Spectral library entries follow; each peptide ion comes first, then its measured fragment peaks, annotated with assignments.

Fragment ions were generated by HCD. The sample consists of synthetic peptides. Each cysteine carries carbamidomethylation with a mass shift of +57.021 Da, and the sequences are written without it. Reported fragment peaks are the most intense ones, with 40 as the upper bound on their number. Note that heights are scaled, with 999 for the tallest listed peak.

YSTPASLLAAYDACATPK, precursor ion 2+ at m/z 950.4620
169.096	89	int. PA
233.092	111	b2-H2O
238.120	65	int. PAS-H2O
244.166	287	y2
252.134	97	?
256.130	97	int. PAS
334.137	206	b3-H2O
339.165	78	?
345.212	117	y3
351.203	79	?
357.176	72	int. STPA
369.214	166	int. PASL
454.303	67	?
482.296	158	int. PASLL
553.338	126	int. PASLLA
647.321	124	y6
684.335	96	?
720.360	89	b7
762.348	195	y7
765.881	78	y15-H2O++
766.395	61	?
774.890	524	y15++
797.417	77	?
807.409	75	?
815.426	87	b8-H2O
816.409	271	y16-H2O++
825.423	101	y16++
825.915	121	?
925.412	518	y8
941.973	62	?
996.446	699	y9
1064.538	64	?
1067.482	999	y10
1180.566	739	y11
1293.650	218	y12
1339.642	80	?
1380.680	247	y13
1451.752	60	?
1548.783	247	y15
1549.767	220	?
Match probability: 0.99